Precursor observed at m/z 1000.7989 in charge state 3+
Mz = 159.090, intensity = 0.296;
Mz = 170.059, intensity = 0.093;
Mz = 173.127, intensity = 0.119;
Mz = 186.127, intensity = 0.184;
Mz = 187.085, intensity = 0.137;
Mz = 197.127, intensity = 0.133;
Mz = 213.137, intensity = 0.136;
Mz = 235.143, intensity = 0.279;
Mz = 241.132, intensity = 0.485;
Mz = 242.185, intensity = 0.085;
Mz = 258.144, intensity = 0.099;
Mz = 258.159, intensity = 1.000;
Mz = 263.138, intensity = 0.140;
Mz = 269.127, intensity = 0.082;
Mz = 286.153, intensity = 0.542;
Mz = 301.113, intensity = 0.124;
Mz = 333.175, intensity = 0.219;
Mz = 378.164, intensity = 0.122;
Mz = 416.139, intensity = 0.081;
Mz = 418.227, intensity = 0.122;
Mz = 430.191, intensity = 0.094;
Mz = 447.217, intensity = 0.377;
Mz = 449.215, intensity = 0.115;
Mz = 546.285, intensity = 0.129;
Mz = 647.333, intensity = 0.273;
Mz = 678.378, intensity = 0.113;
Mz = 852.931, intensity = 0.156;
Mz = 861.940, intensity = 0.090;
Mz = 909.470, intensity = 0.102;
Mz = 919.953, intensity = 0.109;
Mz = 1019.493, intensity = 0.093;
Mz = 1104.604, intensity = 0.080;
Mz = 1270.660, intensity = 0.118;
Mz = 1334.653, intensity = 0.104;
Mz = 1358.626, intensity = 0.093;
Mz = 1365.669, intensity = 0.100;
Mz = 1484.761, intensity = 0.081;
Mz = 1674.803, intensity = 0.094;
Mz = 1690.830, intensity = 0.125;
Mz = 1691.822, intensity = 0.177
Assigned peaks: imm W (159.09) | internal-VY-CO (235.14) | y2-H2O (258.14) | a2 (258.16) | internal-VY (263.14) | b2 (286.15) | internal-DAN (301.11) | y3 (333.18) | internal-YVD (378.16) | internal-DAND (416.14) | y4-NH3 (430.19) | y4 (447.22) | b3 (449.22) | y5 (546.29) | y6 (647.33) | y18^2 (1019.49) | y12 (1365.67) | y15 (1690.83) | y15+i (1691.82)
Best match: WVYVDANDAEFPIDRNDFSVTVNGEK
P(correct): 90%
PTMs: none; Monoisotopic mass: 2999.3937 Da; Intensity explained: 62%; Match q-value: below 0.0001; Precursor neutral mass: 2999.375 Da

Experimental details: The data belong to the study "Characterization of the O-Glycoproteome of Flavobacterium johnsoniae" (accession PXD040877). Derived from Flavobacterium johnsoniae UW101. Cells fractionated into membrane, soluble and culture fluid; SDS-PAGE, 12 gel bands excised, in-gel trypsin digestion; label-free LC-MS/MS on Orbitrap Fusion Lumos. The sample: strain: UW101; material: soluble fraction; extract: SDS-PAGE gel bands, trypsin digest. Enzyme used for proteolysis: trypsin. Run on Orbitrap Fusion Lumos.